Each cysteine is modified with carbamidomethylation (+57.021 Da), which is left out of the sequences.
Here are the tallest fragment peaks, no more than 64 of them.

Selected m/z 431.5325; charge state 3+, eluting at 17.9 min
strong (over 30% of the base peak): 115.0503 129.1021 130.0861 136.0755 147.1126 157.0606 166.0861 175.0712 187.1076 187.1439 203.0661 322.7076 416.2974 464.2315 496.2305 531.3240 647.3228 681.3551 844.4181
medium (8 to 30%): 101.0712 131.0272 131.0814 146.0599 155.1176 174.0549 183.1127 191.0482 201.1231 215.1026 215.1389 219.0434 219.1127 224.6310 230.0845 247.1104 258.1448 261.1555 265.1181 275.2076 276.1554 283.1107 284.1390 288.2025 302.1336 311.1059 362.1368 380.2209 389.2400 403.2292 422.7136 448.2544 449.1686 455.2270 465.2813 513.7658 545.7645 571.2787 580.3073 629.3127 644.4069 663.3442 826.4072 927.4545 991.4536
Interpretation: SDVM[+15.9949]YTDW[+3.9949]KK, 90%
Formula: C56H85N13O20S
Precursor mass error: +0.2 ppm
Share of listed intensity explained: 43%
Source protein: Alpha-1-acid glycoprotein 2 (ORM2, P19652)
Position in protein: 171-180
Taxon: Homo sapiens
Stretches of unproven order: S1-D2
What each peak is: 129.1021: y_1-H2O, 130.0861: y_1-NH3, 136.0755: imm. Y, 147.1126: y_1, 175.0712: a_2, 203.0661: b_2, 224.6310: y_3-NH3^2, 275.2076: y_2, 302.1336: b_3, 362.1368: int(DVM[+15.9949]), 422.7136: y_6^2, 448.2544: y_3-NH3, 449.1686: b_4, 464.2315: y_7-CH4SO^2, 465.2813: y_3, 496.2305: y_7^2, 513.7658: y_8-CH4SO^2, 545.7645: y_8^2, 580.3073: y_4, 663.3442: y_5-H2O, 681.3551: y_5, 826.4072: y_6-H2O, 844.4181: y_6, 927.4545: y_7-CH4SO, 991.4536: y_7

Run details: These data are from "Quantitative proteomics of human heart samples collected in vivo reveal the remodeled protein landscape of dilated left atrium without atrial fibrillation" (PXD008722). This sample is of Homo sapiens origin. The peptides come from proteins digested with trypsin. Setup: Q Exactive, HCD.